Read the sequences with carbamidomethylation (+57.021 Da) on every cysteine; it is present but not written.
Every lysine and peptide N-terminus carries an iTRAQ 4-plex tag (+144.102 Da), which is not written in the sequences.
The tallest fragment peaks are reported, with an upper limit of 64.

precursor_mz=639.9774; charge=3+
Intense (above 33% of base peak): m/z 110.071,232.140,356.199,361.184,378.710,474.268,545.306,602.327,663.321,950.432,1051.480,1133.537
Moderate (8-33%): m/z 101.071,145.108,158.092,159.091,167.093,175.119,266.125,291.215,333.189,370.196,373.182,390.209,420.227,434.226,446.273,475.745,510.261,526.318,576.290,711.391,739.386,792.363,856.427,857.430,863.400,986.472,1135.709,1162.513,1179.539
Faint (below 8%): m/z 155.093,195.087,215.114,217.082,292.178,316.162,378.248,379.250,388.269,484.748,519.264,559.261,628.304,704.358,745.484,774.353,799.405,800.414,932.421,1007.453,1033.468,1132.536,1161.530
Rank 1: SELAGHQTSAESWGTGR (99%)
Molecular formula: C77[13C]3H124N25[15N]O29; Calculated monoisotopic mass: 1916.9099 Da; Precursor error: +0.3 ppm; Matched intensity: 76%; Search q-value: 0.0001; Source protein: Large ribosomal subunit protein uL4 (Rpl4, Q9D8E6); Protein's organism: Mus musculus; Observed mass: 1916.910 Da; Peptide ends: one end was not made by the enzyme; Order not shown by the fragments: T15-G16
What each peak is:
| m/z | ion |
|---|---|
| 101.071 | immonium Q |
| 110.071 | immonium H |
| 145.108 | intact tag |
| 158.092 | y1-NH3 |
| 159.091 | immonium W |
| 167.093 | internal-GH-CO |
| 175.119 | y1 |
| 195.087 | internal-GH |
| 215.114 | y2-NH3 |
| 217.082 | internal-ES |
| 232.140 | b1 |
| 266.125 | internal-HQ |
| 316.162 | y3-NH3 |
| 333.189 | y3 |
| 361.184 | b2 |
| 370.196 | b6++ |
| 373.182 | y4-NH3 |
| 390.209 | y4 |
| 434.226 | b7++ |
| 446.273 | a3 |
| 474.268 | b3 |
| 475.745 | b8-H2O++ |
| 484.748 | b8++ |
| 519.264 | b9-H2O++ |
| 545.306 | b4 |
| 559.261 | y5-NH3 |
| 576.290 | y5 |
| 602.327 | b5 |
| 628.304 | b11++ |
| 663.321 | y6 |
| 711.391 | a6 |
| 739.386 | b6 |
| 774.353 | y7-H2O |
| 792.363 | y7 |
| 863.400 | y8 |
| 932.421 | y9-H2O |
| 950.432 | y9 |
| 1033.468 | y10-H2O |
| 1051.480 | y10 |
| 1161.530 | y11-H2O |
| 1162.513 | y11-NH3 |
| 1179.539 | y11 |

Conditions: Sampled organism(s): Mus musculus. The sample: material: sperm; itraq mix: Cmtm4 knockout and wild type. The protease used was trypsin. The measurements were made on Q Exactive.